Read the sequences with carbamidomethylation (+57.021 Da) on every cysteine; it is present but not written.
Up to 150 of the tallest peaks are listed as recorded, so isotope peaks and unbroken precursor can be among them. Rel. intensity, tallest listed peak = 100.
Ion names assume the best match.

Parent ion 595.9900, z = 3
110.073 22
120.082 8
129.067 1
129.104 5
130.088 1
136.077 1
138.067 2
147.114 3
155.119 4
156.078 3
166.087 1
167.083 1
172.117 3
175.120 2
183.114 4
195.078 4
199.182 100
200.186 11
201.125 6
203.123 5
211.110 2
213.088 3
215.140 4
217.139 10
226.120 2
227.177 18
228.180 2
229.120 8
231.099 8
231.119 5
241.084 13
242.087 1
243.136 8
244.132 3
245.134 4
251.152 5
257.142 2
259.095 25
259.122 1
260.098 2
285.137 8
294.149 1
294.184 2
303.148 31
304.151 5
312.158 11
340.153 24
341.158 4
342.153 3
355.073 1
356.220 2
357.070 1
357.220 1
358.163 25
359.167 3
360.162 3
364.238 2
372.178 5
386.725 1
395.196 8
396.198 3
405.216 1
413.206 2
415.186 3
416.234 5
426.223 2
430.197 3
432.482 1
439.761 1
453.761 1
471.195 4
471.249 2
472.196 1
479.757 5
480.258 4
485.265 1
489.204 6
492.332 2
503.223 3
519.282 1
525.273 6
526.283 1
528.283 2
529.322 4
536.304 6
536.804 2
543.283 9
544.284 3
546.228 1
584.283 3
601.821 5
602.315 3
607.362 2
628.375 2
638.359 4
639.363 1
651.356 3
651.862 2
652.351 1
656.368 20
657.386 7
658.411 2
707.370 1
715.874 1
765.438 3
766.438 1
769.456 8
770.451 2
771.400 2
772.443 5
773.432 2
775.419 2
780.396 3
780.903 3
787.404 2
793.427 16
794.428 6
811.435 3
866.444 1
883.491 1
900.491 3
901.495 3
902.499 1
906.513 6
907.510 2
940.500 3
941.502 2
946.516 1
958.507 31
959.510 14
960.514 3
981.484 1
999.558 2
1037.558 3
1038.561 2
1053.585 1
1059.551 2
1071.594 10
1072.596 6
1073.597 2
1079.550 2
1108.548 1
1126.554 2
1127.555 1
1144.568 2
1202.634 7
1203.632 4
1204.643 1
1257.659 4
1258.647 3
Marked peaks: 166.087 (y1), 303.148 (y2), 416.234 (y3), 529.322 (y4), 772.443 (y6), 386.725 (y6++), 958.507 (y8), 479.757 (y8++), 1071.594 (y9), 536.304 (y9++), 1202.634 (y10), 601.821 (y10++), 651.356 (y11++), 715.874 (y12++), 780.396 (y13++), 227.177 (b2), 356.220 (b3), 485.265 (b4), 1257.659 (b11), 285.137 (y2-H2O), 940.500 (y8-H2O), 471.249 (y8-NH3++), 1053.585 (y9-H2O), 707.370 (y12-NH3++), 771.400 (y13-H2O++), 199.182 (a2), 201.125 (int EV-CO), 203.123 (int VM-CO), 211.110 (int EV-H2O), 215.140 (int IE-CO), 217.139 (int MI-CO), 229.120 (int EV), 231.099 (int EE-CO), 231.119 (int VM), 241.084 (int EE-H2O), 243.136 (int IE), 244.132 (int DK), 245.134 (int MI), 251.152 (int IH), 259.095 (int EE), 340.153 (int EEV-H2O), 342.153 (int EVM-H2O), 358.163 (int EEV), 360.162 (int EVM), 364.238 (int LIH), 372.178 (int IEE), 415.186 (int IGED), 430.197 (int GEDK), 489.204 (int EEVM), 492.332 (int KLIH), 110.073 (Imm-H), 120.082 (Imm-F), 200.186 (a2 13C), 228.180 (b2 13C), 242.087 (int EE-H2O 13C), 260.098 (int EE 13C), 304.151 (y2 13C), 341.158 (int EEV-H2O 13C), 357.220 (b3 13C), 359.167 (int EEV 13C), 480.258 (y8++ 13C), 536.804 (y9++ 13C), 651.862 (y11++ 13C), 780.903 (y13++ 13C), 941.502 (y8-H2O 13C), 959.510 (y8 13C), 960.514 (y8 13C2), 1072.596 (y9 13C), 1073.597 (y9 13C2), 1203.632 (y10 13C), 1204.643 (y10 13C2)
First choice: LIEEVMIGEDKLIHF (near certain)
Modified residues: none
Theoretical neutral mass: 1784.9383 Da
Explained intensity: 69%
Bond coverage: 11 of 14
Protein match: T-complex protein 1 subunit beta (CCT2, P78371)
Residues: 348-362
Organism: Homo sapiens
Order taken from the database: G8-E9, D10-K11

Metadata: Species of origin: Homo sapiens. Fragmentation = HCD.